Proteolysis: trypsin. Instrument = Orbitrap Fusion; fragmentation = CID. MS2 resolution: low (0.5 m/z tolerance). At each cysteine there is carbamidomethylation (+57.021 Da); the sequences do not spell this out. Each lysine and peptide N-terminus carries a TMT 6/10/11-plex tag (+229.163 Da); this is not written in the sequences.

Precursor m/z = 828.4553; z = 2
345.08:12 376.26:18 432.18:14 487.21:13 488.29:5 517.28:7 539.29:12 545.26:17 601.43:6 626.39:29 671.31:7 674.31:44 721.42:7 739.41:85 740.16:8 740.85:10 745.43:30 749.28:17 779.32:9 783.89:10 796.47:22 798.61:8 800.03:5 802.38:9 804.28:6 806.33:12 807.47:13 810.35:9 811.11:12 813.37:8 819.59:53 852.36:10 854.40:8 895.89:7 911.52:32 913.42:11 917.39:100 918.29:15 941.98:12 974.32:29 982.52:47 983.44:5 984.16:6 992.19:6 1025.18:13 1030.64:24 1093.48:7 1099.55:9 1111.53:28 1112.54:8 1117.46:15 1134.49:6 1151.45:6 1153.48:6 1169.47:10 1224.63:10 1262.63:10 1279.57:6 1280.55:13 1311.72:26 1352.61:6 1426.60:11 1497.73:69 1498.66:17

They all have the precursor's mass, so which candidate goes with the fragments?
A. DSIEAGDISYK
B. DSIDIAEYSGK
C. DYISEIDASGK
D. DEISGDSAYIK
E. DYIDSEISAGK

Result: A, DSIEAGDISYK.

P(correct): 99%
Annotation: 345.08 -> b1 | 376.26 -> y1 | 432.18 -> b2 | 517.28 -> a3 | 539.29 -> y2 | 545.26 -> b3 | 626.39 -> y3 | 674.31 -> b4 | 721.42 -> y4-H2O | 739.41 -> y4 | 745.43 -> b5 | 802.38 -> b6 | 819.59 -> p-H2O^2+ | 854.40 -> y5 | 911.52 -> y6 | 917.39 -> b7 | 918.29 -> b7 13C | 982.52 -> y7 | 983.44 -> y7 13C | 1093.48 -> y8-H2O | 1099.55 -> b9-H2O | 1111.53 -> y8 | 1112.54 -> y8 13C | 1117.46 -> b9 | 1224.63 -> y9 | 1262.63 -> b10-H2O | 1280.55 -> b10 | 1311.72 -> y10